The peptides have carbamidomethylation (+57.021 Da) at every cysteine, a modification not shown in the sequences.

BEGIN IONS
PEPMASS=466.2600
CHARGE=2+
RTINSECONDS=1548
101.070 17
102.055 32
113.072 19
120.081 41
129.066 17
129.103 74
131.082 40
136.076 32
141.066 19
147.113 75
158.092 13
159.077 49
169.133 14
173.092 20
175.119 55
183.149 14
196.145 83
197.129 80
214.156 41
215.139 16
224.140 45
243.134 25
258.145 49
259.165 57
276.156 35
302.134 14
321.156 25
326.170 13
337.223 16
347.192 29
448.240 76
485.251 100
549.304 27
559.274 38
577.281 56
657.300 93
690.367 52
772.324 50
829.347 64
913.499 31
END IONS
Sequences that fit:
1. QLLETAEK: 0.99
Modified residues: none
Formula: C40H70N10O15
Calculated monoisotopic mass: 930.5022 Da
Mass error: +3.5 ppm
Intensity explained: 39%
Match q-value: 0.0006
Source protein: Phosphoglycerate kinase (pgk, S5ZMT7)
Precursor neutral mass: 930.505 Da
Peak labels: 101.070 a1; 102.055 immonium E; 129.103 y1-H2O; 147.113 y1; 214.156 a2; 224.140 b2-H2O; 258.145 y2-H2O; 276.156 y2; 302.134 int(ETA); 337.223 b3-H2O; 347.192 y3; 448.240 y4; 559.274 y5-H2O; 577.281 y5; 690.367 y6
Likely also present: TGDGDFYR, 2+, precursor 465.70. Ions: 159.077 b2; 175.119 y1; 485.251 y3; 657.300 y5; 772.324 y6; 829.347 y7

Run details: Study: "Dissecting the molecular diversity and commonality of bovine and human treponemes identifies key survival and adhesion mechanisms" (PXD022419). Conditions of this sample: organism: Treponema pedis; material: cell pellet. Digestion: trypsin. These spectra were measured on Q Exactive.